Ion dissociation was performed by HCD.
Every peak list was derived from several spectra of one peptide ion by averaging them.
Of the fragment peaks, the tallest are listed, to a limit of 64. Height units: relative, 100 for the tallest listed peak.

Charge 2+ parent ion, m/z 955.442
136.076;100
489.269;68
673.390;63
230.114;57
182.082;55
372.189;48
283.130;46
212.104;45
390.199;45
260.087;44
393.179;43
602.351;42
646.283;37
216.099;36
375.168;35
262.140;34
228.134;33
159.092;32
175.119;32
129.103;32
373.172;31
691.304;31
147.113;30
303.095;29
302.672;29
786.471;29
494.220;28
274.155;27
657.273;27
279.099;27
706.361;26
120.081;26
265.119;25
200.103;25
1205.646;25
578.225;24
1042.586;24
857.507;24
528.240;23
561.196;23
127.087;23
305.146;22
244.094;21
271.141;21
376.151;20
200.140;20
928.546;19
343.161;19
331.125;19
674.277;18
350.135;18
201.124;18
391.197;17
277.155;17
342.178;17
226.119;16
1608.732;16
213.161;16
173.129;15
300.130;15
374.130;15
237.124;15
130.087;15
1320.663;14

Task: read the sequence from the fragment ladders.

Neutral precursor mass: 1908.869 Da, from m/z 955.442 at charge 2+.

y series, C-terminal residue first, counted from water plus a proton (19.018):
y1 147.113: +128.095 = K
y2 262.140: +115.027 = D
y3 390.199: +128.059 = Q
y4 489.269: +99.070 = V
y5 602.351: +113.082 = L/I
y6 673.390: +71.039 = A
y7 786.471: +113.081 = L/I
y8 857.507: +71.036 = A
y9 928.546: +71.039 = A
y10 1042.586: +114.040 = N
y11 1205.646: +163.060 = Y
y12 1320.663: +115.017 = D
From the final y ion to the full peptide (MH+): 589.21 = a gap (residues unknown)

What the steps support is <589.21>DYNAALALVQDK; they leave the rest open. Mass does not tell L from I, so L stands for either.

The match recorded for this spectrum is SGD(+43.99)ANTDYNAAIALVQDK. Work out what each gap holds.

The gap of 589.21 is SGD(+43.99)ANT, calculated 589.198.
Calculated mass 1908.870 Da; observed 1908.869 Da.

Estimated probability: 0.98
Annotated peaks: 129.103 y_1-H2O, 130.087 y_1-NH3, 136.076 imm. Y, 147.113 y_1, 262.140 y_2, 331.125 internal NTD, 343.161 internal VQD, 372.189 y_3-H2O, 373.172 y_3-NH3, 390.199 y_3, 391.197 y_3 iso1, 489.269 y_4, 602.351 y_5, 673.390 y_6, 786.471 y_7, 857.507 y_8, 928.546 y_9, 1042.586 y_10, 1205.646 y_11, 1320.663 y_12